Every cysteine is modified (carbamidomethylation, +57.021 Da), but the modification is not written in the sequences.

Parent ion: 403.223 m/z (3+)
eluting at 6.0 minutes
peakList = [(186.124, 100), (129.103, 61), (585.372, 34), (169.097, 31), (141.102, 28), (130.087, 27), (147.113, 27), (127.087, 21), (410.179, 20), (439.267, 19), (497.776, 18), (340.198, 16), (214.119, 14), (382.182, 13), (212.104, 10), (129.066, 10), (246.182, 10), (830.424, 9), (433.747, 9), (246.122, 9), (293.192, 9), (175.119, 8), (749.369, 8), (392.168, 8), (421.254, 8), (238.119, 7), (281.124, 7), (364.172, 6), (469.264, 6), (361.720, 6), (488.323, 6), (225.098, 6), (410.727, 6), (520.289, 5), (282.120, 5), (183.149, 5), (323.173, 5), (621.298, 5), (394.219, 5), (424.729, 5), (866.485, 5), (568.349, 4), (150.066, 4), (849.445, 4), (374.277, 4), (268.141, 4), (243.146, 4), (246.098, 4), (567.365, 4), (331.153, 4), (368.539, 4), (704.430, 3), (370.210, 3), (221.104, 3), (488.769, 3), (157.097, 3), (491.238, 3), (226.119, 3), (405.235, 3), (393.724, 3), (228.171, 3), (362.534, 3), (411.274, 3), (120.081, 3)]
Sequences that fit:
- NVGAGSHPNKVK	0.99
Mods: none
Molecular formula: C51H86N18O16
Theoretical neutral mass: 1206.6469 Da
Explained intensity: 61%
Protein: Filamin-A (FLNA, P21333)
Position in protein: 762-773
Measured neutral mass: 1206.647 Da
Order not fixed by the main ion series: N1-V2
Ions assigned:
129.066,GA internal
129.103,y1-H2O
130.087,y1-NH3
147.113,y1
157.097,VG internal
186.124,a2
212.104,PN internal
214.119,b2
225.098,SH internal
228.171,y2-H2O
243.146,a3
246.182,y2
282.120,GSH internal
293.192,y5++
340.198,PNK internal
361.720,y6++
374.277,y3
405.235,y7++
433.747,y8++
439.267,PNKV internal
469.264,y9++
488.323,y4
488.769,y10-H2O++
497.776,y10++
568.349,y5-NH3
585.372,y5
866.485,y8

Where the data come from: The sample was prepared from Homo sapiens. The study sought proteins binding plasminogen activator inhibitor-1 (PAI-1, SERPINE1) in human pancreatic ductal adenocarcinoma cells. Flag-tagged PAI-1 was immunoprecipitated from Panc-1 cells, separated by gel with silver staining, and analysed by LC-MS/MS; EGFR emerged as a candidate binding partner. Conditions of this sample: strain: Panc-1; material: pancreatic ductal adenocarcinoma cells; treatment: pull-down with bait Flag-PAI-1; extract: anti-Flag immunoprecipitate. Digestion protease: trypsin. Spectra were recorded on Q Exactive Plus using HCD fragmentation.